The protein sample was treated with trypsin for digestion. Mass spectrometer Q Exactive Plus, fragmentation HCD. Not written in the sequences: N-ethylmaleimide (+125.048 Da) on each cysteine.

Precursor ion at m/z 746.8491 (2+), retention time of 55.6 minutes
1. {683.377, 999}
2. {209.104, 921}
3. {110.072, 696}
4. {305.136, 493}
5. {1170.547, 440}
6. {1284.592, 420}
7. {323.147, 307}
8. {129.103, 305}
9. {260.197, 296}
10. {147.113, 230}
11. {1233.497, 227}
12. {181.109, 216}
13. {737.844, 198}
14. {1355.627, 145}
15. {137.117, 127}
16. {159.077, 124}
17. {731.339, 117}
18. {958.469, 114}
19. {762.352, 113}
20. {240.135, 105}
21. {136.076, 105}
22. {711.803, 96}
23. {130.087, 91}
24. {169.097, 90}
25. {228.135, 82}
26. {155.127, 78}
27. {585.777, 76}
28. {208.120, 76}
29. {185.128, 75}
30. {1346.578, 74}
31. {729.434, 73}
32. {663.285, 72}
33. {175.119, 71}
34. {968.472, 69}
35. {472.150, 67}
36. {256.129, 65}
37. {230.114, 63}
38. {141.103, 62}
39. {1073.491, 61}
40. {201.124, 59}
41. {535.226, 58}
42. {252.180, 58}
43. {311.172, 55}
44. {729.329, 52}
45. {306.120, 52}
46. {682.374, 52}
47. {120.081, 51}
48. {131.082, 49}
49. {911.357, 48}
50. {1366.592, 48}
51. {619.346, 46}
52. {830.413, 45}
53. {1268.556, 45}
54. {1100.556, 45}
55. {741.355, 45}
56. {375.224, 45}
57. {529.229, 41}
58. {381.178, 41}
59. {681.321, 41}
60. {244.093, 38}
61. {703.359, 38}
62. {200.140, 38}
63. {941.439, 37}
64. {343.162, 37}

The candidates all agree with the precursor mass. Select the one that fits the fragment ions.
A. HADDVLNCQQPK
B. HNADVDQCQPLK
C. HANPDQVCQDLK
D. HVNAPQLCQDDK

Option: C; peptide: HANPDQVCQDLK. The b and y ion matches total 5 for A, 8 for B, 18 for C and 3 for D.

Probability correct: 99%
Annotated peaks:
b2: 209.104
imm. H: 110.072
b3-18: 305.136
y9: 1170.547
y10: 1284.592
b3: 323.147
y1-18: 129.103
y2: 260.197
y1: 147.113
b10: 1233.497
a2: 181.109
precursor-18(2+): 737.844
y11: 1355.627
y5: 731.339
y7: 958.469
b7: 762.352
y1-17: 130.087
QV internal: 228.135
y9(2+): 585.777
b11: 1346.578
b6: 663.285
CQD internal: 472.150
y8: 1073.491
b5: 535.226
b3-17: 306.120
y6: 830.413
y3: 375.224
DQ internal: 244.093
QV-28 internal: 200.140
y7-17: 941.439
DQV internal: 343.162